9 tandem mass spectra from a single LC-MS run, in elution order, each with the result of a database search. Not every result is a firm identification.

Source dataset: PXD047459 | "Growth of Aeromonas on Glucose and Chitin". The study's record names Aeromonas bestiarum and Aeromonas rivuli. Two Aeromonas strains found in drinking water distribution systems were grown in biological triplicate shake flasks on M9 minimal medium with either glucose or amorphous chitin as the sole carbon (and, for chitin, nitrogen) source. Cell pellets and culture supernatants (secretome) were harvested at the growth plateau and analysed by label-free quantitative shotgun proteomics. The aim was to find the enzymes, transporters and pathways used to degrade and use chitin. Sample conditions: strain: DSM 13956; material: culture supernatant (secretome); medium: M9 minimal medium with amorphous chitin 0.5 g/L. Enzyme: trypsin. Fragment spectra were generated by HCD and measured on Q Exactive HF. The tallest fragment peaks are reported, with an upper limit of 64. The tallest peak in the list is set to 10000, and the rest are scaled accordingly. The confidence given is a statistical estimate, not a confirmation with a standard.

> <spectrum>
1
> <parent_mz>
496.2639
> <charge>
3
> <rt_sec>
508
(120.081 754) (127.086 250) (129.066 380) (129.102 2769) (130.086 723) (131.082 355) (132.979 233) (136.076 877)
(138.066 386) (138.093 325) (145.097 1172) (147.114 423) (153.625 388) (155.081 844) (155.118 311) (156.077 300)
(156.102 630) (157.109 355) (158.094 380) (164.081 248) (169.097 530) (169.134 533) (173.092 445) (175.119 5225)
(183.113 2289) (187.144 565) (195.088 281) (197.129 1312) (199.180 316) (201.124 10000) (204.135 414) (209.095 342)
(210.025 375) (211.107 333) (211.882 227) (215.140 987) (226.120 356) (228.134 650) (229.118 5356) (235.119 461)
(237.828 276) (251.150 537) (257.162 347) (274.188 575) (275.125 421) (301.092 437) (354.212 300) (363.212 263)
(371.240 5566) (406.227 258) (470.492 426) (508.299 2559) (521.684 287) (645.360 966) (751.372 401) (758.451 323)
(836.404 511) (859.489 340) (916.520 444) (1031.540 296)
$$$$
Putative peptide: VELNN(+0.98)GTLHHPVR
Assignment confidence: 90%
Calculated mass: 1485.7688 Da; Observed mass: 1485.770 Da
What each peak is: a2 = 201.124, y3 = 371.240, b2 = 229.118, y1 = 175.119, y4 = 508.299, internal PV = 197.129, internal TL = 215.140, y5 = 645.360, internal LN = 228.134, y2 = 274.188, internal TL-CO = 187.144, internal LH = 251.150, internal PV-CO = 169.134, internal HP = 235.119, y8 = 916.520, internal HH = 275.125, y1-NH3 = 158.094, y1-H2O = 157.109, y2-NH3 = 257.162, y7 = 859.489, b2-H2O = 211.107, y3-NH3 = 354.212, y9 = 1031.540

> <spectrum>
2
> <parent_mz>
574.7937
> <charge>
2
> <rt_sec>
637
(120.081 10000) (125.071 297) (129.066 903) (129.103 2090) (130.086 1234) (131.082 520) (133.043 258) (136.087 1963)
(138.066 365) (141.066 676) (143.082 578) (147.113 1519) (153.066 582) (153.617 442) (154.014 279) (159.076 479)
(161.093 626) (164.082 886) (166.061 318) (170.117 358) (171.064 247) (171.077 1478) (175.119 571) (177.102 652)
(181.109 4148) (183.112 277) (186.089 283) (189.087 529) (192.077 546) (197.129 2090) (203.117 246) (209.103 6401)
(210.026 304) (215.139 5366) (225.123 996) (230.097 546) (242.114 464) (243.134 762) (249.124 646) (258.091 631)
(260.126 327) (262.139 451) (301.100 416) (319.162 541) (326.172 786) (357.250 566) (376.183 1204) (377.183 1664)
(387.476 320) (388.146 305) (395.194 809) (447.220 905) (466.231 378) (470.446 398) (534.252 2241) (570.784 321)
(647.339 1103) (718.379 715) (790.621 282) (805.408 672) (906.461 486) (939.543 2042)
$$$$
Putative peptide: ELTSAISAGGDK
Assignment confidence: 99%
Calculated mass: 1147.5721 Da; Observed mass: 1147.573 Da; Cleavage: one end was not made by the enzyme
What each peak is: a2 = 215.139, y6 = 534.252, y1-H2O = 129.103, y1 = 147.113, y1-NH3 = 130.086, y4 = 376.183, y7 = 647.339, b2-H2O = 225.123, y5 = 447.220, b3-H2O = 326.172, b2 = 243.134, y8 = 718.379, y9 = 805.408, y3 = 319.162, y10 = 906.461, internal TSA-H2O = 242.114, y2 = 262.139, internal TSA = 260.126, internal AGG = 186.089

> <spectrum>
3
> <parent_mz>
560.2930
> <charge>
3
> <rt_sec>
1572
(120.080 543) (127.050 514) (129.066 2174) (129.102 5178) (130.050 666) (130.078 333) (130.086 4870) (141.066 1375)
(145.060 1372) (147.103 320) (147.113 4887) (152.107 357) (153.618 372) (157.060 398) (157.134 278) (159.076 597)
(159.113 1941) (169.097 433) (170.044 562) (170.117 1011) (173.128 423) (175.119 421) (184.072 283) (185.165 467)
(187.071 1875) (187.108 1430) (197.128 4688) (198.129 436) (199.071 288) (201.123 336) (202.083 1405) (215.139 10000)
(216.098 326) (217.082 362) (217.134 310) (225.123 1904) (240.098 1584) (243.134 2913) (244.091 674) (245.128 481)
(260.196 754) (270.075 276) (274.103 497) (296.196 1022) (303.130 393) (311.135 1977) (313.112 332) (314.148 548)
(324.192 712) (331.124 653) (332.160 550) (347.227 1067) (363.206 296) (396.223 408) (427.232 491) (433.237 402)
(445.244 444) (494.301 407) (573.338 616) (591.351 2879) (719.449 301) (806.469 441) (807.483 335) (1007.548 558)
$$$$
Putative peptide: ELANGGESNSKPFSIK via the M+1 peak
Assignment confidence: 75%
Competing matches: ELAN(+0.98)GGESNSKPFSIK (10%)
Observed mass: 1677.857 Da (M+1 peak)
What each peak is under the best match: a2 = 215.139, y1-H2O = 129.102, y1 = 147.113, y1-NH3 = 130.086, b2 = 243.134, y5 = 591.351, b2-H2O = 225.123, internal GE = 187.071, internal SN = 202.083, y3 = 347.227, y2 = 260.196, internal GGE = 244.091, internal ESN = 331.124, y5-H2O = 573.338, internal GE-CO = 159.076, y9 = 1007.548, internal PFS = 332.160, internal PFS-H2O = 314.148, Imm-F = 120.080, internal GES = 274.103, internal NSKP = 427.232, internal PF = 245.128, internal PFSI = 445.244, y7 = 806.469, internal SI-CO = 173.128, y4 = 494.301, internal ES = 217.082, internal SI = 201.123, internal ESN-H2O = 313.112, internal PF-CO = 217.134, y6 = 719.449, internal ES-H2O = 199.071, internal SN-H2O = 184.072

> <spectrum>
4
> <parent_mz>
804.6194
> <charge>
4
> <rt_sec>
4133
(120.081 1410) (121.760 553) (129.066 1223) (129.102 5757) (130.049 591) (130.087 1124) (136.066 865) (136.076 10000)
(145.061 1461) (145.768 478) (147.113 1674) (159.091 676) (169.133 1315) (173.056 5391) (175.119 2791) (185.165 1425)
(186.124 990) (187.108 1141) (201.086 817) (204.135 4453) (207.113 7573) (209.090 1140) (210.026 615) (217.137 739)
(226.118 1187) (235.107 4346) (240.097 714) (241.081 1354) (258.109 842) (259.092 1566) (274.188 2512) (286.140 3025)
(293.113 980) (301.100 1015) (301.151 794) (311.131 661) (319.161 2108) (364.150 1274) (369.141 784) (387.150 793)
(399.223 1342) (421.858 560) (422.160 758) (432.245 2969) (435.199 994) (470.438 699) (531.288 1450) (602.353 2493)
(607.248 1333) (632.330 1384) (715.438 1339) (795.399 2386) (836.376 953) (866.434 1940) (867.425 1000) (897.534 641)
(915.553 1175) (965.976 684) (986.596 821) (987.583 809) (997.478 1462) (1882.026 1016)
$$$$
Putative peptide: RYDGDFNTQHYSYDKDVLMAYTGAEVR via the M+1 peak
Assignment confidence: 90%
Calculated mass: 3213.4462 Da; Observed mass: 3214.448 Da (M+1 peak)
What each peak is: Imm-Y = 136.076, y1 = 175.119, y2 = 274.188, y7 = 795.399, y8 = 866.434, y9 = 997.478, y5 = 531.288, Imm-F = 120.081, y6 = 632.330, b5 = 607.248, b3 = 435.199, internal GAE = 258.109, internal GAE-H2O = 240.097

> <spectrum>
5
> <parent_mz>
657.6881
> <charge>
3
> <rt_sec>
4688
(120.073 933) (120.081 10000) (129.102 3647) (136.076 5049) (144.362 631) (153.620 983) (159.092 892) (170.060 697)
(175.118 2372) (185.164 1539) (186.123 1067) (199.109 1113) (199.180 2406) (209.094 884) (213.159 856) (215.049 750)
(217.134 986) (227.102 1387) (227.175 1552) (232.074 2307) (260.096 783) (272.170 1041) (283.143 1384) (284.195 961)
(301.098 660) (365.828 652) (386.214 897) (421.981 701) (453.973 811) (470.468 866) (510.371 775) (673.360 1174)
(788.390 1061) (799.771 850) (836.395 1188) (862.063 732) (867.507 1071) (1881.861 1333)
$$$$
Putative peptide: LLVAIGEPEM(+15.99)IDTSVNPR via the M+1 peak
Assignment confidence: 85%
Calculated mass: 1969.0190 Da; Observed mass: 1970.042 Da (M+1 peak)
What each peak is: a2 = 199.180, y1 = 175.118, b2 = 227.175, y6 = 673.360, y7 = 788.390, y2 = 272.170, y3 = 386.214

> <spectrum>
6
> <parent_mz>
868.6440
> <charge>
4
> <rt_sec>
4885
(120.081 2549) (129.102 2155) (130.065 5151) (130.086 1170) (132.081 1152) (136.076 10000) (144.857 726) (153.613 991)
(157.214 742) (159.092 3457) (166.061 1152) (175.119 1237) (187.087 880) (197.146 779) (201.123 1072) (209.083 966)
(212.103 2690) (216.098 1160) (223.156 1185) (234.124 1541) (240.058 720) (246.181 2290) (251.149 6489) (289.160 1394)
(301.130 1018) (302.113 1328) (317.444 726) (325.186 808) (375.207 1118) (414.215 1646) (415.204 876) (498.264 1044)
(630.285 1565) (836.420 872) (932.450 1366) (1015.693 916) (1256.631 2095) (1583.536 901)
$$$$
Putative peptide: LHYTDYNNDISQGGGWTEYPNIFASEHDVK via the M+1 peak
Assignment confidence: 55%
Observed mass: 3470.547 Da (M+1 peak)
What each peak is: Imm-Y = 136.076, b2 = 251.149, Imm-W = 159.092, internal PN = 212.103, Imm-F = 120.081, y2 = 246.181, y1-H2O = 129.102, y11 = 1256.631, b3 = 414.215, b5 = 630.285, y8 = 932.450, a2 = 223.156, y1-NH3 = 130.086, internal SQ = 216.098, internal IS = 201.123, y4 = 498.264, internal HY = 301.130, internal PNI = 325.186

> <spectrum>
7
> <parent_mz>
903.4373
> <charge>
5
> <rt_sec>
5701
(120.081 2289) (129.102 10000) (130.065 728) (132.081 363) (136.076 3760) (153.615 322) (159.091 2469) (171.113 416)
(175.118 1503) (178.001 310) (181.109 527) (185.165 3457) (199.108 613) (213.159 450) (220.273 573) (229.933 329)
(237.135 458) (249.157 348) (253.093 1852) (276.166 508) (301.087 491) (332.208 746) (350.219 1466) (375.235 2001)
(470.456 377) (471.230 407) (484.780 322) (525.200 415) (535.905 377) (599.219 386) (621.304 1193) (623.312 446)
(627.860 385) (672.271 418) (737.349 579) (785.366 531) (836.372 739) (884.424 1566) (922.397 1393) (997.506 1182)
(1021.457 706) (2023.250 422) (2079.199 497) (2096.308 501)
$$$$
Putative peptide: LVHDSANFIKPTSYLAHYLGYAWVGGNHSQYVGEDMDVTR via the M+2 peak
Assignment confidence: 85%
Calculated mass: 4510.1441 Da; Observed mass: 4512.150 Da (M+2 peak)
What each peak is: Imm-Y = 136.076, a2 = 185.165, Imm-W = 159.091, Imm-F = 120.081, y3 = 375.235, internal HD = 253.093, b8 = 884.424, y1 = 175.118, b3 = 350.219, y8 = 922.397, y5 = 621.304, b9 = 997.506, b3-H2O = 332.208, y9 = 1021.457, internal PT = 199.108, b7 = 737.349, y2 = 276.166, internal VH = 237.135, b2 = 213.159, b6 = 623.312, internal LG = 171.113, internal HYLG = 471.230

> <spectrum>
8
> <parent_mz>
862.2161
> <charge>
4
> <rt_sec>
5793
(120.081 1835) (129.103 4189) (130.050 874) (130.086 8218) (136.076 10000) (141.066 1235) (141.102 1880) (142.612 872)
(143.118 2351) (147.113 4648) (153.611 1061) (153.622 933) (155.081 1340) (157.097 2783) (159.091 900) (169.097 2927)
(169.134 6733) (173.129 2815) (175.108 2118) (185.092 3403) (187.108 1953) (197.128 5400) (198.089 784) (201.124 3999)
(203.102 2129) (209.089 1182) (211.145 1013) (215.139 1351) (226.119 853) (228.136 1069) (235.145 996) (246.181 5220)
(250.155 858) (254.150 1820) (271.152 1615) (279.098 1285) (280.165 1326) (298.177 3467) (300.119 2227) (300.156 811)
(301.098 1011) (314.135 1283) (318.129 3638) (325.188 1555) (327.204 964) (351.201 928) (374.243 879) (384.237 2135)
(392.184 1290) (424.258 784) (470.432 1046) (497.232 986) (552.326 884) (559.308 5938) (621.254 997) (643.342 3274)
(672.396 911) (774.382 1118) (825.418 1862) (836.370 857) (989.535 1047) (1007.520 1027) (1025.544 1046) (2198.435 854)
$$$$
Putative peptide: NRLPAGSELSLYDIAPVTPGVAVDLSHIPTDVK via the M+1 peak
Assignment confidence: 90%
Calculated mass: 3443.8300 Da; Observed mass: 3444.835 Da (M+1 peak)
What each peak is: Imm-Y = 136.076, y1-NH3 = 130.086, y5 = 559.308, y2 = 246.181, y1 = 147.113, y1-H2O = 129.103, internal PVT = 298.177, b3 = 384.237, b8 = 825.418, internal PGV = 254.150, b2 = 271.152, internal PGVA = 325.188, internal PVT-H2O = 280.165, internal LYD = 392.184, internal PTD = 314.135, internal GVA = 228.136, b10 = 1025.544, b10-H2O = 1007.520, internal GVAV = 327.204, y6 = 672.396, b5 = 552.326, internal PAG = 226.119, internal DIA = 300.156, internal PGVAV = 424.258

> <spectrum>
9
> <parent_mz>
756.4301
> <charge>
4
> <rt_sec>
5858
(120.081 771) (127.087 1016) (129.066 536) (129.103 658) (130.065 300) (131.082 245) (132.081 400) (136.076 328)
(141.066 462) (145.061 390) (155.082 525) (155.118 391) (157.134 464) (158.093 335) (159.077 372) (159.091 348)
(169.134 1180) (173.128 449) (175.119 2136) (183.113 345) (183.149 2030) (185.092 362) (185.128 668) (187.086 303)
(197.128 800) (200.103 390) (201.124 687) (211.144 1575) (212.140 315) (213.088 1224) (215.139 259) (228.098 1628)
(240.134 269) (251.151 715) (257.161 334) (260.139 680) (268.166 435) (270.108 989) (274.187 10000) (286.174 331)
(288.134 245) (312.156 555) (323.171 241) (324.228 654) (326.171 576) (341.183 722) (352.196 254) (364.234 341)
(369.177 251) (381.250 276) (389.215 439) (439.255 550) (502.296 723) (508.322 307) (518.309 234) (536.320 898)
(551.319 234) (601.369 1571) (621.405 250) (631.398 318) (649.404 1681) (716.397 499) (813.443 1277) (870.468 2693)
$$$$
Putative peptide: IATLHLPGKDPVELPILSGTVGPDVIDVR via the M+1 peak
Assignment confidence: 90%
Calculated mass: 3020.6910 Da; Observed mass: 3021.691 Da (M+1 peak)
What each peak is: y2 = 274.187, y8 = 870.468, y1 = 175.119, internal LP-CO = 183.149, b6 = 649.404, internal LP = 211.144, y5 = 601.369, y7 = 813.443, internal DP = 213.088, internal PV-CO = 169.134, internal PG-CO = 127.087, internal GPD = 270.108, b5 = 536.320, internal PV = 197.128, y4 = 502.296, internal KDP = 341.183, internal LH = 251.151, internal LS = 201.124, b2 = 185.128, internal LPI = 324.228, internal PVE = 326.171, internal DPV = 312.156, internal PVEL = 439.255, internal PG = 155.082, y6 = 716.397, a2 = 157.134, internal GT-H2O = 141.066, internal LS-CO = 173.128, y3 = 389.215, b3-H2O = 268.166, internal SG = 145.061, internal GT = 159.077, internal DP-CO = 185.092, internal LS-H2O = 183.113, internal LHL = 364.234, y1-NH3 = 158.093, y2-NH3 = 257.161, b3 = 286.174, b6-H2O = 631.398, a5 = 508.322, b4-H2O = 381.250, internal TL = 215.139, internal TLH = 352.196, internal VGPD = 369.177, a6 = 621.405, internal GT-CO = 131.082, b5-H2O = 518.309